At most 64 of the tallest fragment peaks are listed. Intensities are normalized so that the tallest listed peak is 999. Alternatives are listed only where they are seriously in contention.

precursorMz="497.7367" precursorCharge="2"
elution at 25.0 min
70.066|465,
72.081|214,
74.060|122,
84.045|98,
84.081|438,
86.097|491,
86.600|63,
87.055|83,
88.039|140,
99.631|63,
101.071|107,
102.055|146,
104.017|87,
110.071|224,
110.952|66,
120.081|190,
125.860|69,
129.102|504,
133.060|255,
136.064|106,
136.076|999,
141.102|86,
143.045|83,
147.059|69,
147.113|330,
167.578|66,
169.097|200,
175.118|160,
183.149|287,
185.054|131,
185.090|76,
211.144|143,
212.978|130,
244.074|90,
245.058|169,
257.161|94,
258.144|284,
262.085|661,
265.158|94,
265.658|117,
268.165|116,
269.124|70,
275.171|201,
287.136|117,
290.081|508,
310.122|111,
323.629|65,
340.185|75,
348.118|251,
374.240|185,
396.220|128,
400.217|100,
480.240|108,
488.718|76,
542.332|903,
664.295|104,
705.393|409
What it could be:
#1 DC[Propionamide]YPAVQK: 99%
Formula: C43H67N11O14S
Calculated mass: 993.4590 Da
Matched intensity: 59%
Bonds covered: 5 of 7
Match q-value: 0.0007
Protein match: Importin subunit beta-1 (KPNB1, E1BFV0)
Protein positions: 542-549
Taxon: Bos taurus
Precursor neutral mass: 993.459 Da
Order taken from the database: D1-C2, P4-A5
Peak labels: Imm-P 70.066; Imm-V 72.081; Imm-Q-17 84.045; Imm-K-17 84.081; a1 88.039; Imm-Q 101.071; y1-18 129.102; Imm-Y 136.076; PA-28 internal 141.102; y1 147.113; PA internal 169.097; y2-18 257.161; y2-17 258.144; a2 262.085; PAV internal 268.165; y2 275.171; b2 290.081; y3 374.240; y5 542.332; y6 705.393

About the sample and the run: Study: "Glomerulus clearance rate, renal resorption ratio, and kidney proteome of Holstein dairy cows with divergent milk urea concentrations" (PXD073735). Species of origin: Bos taurus. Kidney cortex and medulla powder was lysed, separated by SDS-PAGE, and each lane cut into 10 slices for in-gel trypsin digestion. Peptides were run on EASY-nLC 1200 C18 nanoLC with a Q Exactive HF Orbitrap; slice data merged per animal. Recorded for this sample: strain: German Holstein; material: kidney cortex and medulla; medium: total mixed ration, 15% crude protein. The sample was digested using trypsin. Spectra from Q Exactive HF.